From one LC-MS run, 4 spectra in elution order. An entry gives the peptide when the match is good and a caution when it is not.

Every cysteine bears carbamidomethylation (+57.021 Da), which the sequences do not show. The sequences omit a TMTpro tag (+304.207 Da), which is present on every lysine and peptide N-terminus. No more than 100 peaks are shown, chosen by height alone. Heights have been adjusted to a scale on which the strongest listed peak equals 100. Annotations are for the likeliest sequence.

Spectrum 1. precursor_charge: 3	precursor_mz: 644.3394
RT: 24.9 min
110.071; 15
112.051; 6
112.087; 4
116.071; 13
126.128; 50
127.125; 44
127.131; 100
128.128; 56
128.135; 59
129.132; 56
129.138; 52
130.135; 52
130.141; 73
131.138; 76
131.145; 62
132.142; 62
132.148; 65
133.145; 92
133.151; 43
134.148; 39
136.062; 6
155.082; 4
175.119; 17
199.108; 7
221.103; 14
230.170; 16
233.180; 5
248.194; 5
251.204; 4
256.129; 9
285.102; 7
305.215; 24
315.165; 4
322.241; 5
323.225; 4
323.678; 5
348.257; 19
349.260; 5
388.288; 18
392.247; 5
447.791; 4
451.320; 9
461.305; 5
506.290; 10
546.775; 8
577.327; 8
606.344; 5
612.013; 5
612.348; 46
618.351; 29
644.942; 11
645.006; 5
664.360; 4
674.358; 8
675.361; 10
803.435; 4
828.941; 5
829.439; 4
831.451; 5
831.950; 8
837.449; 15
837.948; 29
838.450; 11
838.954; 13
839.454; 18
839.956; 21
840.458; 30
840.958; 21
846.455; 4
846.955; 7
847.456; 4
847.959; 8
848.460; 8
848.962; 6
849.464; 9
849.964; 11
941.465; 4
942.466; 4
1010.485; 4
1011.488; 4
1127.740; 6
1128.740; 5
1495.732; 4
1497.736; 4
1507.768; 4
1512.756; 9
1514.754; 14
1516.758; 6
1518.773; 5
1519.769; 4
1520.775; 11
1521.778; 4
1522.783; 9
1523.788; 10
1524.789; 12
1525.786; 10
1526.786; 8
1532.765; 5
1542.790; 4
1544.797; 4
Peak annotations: y(1) = 175.119, y(6) = 674.358, b(1) = 392.247, imm H = 110.071, imm R-NH3 = 112.087, intact tag = 305.215, reporter ion = 126.128, reporter ion = 127.125, reporter ion = 127.131, reporter ion = 128.128, reporter ion = 128.135, reporter ion = 129.132, reporter ion = 129.138, reporter ion = 130.135, reporter ion = 130.141, reporter ion = 131.138, reporter ion = 131.145, reporter ion = 132.142, reporter ion = 132.148, reporter ion = 133.145, reporter ion = 133.151, reporter ion = 134.148
ID: SKS(+79.97)HESQLGNR - 85%
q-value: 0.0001
Observed mass: 1929.996 Da
Order not fixed by the main ion series: K2-E5, S6-N10

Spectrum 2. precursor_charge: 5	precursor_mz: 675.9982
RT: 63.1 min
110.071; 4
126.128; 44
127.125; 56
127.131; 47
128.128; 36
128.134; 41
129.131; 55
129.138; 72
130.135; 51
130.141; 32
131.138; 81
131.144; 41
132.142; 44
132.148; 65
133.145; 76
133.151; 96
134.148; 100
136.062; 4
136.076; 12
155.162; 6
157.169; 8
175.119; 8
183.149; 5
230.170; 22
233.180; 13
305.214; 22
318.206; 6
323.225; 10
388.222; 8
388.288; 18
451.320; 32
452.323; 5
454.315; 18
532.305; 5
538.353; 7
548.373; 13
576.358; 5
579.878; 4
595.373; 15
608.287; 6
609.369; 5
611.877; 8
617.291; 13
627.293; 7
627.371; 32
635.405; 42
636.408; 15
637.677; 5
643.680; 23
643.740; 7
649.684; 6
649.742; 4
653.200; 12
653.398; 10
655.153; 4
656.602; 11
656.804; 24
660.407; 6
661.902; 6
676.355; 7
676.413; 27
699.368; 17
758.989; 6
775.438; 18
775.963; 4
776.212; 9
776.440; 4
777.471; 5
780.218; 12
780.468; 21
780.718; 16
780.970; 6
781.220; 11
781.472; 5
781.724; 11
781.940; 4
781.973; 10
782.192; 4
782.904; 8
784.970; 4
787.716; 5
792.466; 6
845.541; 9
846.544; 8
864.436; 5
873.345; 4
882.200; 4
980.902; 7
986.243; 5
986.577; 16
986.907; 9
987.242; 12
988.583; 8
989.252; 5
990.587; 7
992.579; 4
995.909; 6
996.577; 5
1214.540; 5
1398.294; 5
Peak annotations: y(1) = 451.320, y(2) = 538.353, y(3) = 635.405, y(3)++ = 318.206, y(5) = 845.541, y(9)++ = 758.989, b(3) = 660.407, b(4) = 775.438, b(4)++ = 388.222, intact tag = 305.214, reporter ion = 126.128, reporter ion = 127.125, reporter ion = 127.131, reporter ion = 128.128, reporter ion = 128.134, reporter ion = 129.131, reporter ion = 129.138, reporter ion = 130.135, reporter ion = 130.141, reporter ion = 131.138, reporter ion = 131.144, reporter ion = 132.142, reporter ion = 132.148, reporter ion = 133.145, reporter ion = 133.151, reporter ion = 134.148, y(1) iso1 = 452.323, y(3) iso1 = 636.408, b(4) iso1 = 776.440, y(5) iso1 = 846.544
ID: QRADSRES(+79.97)LKPAAKPLPSK - 50%; or QRADS(+79.97)RESLKPAAKPLPSK - 35%
These differ only in where the modification sits.
Observed mass: 3374.955 Da

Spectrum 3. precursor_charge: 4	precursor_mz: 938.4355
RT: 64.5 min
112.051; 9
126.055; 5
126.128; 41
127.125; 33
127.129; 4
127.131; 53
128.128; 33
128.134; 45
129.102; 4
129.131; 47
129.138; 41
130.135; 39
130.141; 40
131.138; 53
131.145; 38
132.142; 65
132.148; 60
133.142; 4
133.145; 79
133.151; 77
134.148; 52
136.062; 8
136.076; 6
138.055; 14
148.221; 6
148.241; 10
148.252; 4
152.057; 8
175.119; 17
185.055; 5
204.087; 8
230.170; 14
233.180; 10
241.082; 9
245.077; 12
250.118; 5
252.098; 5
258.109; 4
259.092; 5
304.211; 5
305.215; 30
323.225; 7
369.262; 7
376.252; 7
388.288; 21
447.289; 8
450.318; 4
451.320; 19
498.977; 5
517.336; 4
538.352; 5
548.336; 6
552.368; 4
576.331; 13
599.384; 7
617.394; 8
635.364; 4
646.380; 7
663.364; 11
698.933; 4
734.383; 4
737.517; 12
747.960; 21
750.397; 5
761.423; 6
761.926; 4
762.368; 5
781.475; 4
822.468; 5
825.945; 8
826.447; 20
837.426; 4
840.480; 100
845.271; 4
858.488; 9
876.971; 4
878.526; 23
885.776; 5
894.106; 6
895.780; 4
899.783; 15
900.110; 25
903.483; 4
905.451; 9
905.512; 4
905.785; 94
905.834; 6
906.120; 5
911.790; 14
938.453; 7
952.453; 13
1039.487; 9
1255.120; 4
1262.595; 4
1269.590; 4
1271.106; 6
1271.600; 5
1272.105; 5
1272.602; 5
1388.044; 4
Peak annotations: y(1) = 451.320, y(2) = 552.368, y(5) = 781.475, y(6) = 878.526, y(9)++ = 747.960, y(9)+++ = 498.977, y(12)++ = 905.512, b(1) = 376.252, b(2) = 447.289, b(3) = 576.331, b(4) = 663.364, b(5) = 750.397, b(6) = 837.426, b(7) = 952.453, b(8) = 1039.487, a(3) = 548.336, a(4) = 635.364, intact tag = 305.215, reporter ion = 126.128, reporter ion = 127.125, reporter ion = 127.129, reporter ion = 127.131, reporter ion = 128.128, reporter ion = 128.134, reporter ion = 129.131, reporter ion = 129.138, reporter ion = 130.135, reporter ion = 130.141, reporter ion = 131.138, reporter ion = 131.145, reporter ion = 132.142, reporter ion = 132.148, reporter ion = 133.142, reporter ion = 133.145, reporter ion = 133.151, reporter ion = 134.148
ID: AAESSSDSSDS(+79.97)DSSEDDEAPSKPAGTTK - 25%; or AAESSSDSSDSDS(+79.97)SEDDEAPSKPAGTTK - 25%; or AAESSSDSS(+79.97)DSDSSEDDEAPSKPAGTTK - 25%; or AAESSSDSSDSDSS(+79.97)EDDEAPSKPAGTTK - 20%
These differ only in where the modification sits.
Observed mass: 3749.713 Da

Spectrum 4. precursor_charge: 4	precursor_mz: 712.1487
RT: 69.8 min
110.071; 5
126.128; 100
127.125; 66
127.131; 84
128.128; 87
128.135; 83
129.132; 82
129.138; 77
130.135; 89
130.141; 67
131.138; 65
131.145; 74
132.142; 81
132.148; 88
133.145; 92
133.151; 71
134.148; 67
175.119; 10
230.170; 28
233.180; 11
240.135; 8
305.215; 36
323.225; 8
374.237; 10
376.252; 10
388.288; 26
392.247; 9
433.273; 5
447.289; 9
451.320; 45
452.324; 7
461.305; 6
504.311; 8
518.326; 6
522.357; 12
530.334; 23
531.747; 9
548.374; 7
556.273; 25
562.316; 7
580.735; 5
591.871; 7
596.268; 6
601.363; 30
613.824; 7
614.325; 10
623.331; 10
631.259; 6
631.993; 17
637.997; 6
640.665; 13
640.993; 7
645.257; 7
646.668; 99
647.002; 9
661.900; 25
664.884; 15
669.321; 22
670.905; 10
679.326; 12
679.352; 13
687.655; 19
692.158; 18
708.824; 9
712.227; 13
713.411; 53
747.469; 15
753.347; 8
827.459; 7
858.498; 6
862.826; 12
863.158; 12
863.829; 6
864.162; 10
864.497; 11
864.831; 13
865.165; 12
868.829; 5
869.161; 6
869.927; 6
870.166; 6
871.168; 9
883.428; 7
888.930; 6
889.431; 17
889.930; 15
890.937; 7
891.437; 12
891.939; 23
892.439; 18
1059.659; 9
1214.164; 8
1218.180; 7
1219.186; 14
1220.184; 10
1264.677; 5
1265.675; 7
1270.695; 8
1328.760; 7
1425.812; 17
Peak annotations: y(1) = 175.119, y(6) = 1059.659, y(6)++ = 530.334, y(9) = 1328.760, y(9)++ = 664.884, y(10) = 1425.812, b(1) = 392.247, b(6)++ = 591.871, b(8)-H3PO4++ = 661.900, parent-H3PO4++++ = 687.655, intact tag = 305.215, reporter ion = 126.128, reporter ion = 127.125, reporter ion = 127.131, reporter ion = 128.128, reporter ion = 128.135, reporter ion = 129.132, reporter ion = 129.138, reporter ion = 130.135, reporter ion = 130.141, reporter ion = 131.138, reporter ion = 131.145, reporter ion = 132.142, reporter ion = 132.148, reporter ion = 133.145, reporter ion = 133.151, reporter ion = 134.148
ID: SISASKAS(+79.97)PPGDLQNPKR - 99%
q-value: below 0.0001
Observed mass: 2844.566 Da
Order not fixed by the main ion series: I2-K6, A7-S8, P10-D12, L13-K17

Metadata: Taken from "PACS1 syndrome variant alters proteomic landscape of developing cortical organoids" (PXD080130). This one is from Homo sapiens. Conditions of this sample: material: cortical organoids. Digest: trypsin. For these measurements the instrument was Orbitrap Fusion Lumos and fragmentation was done by HCD.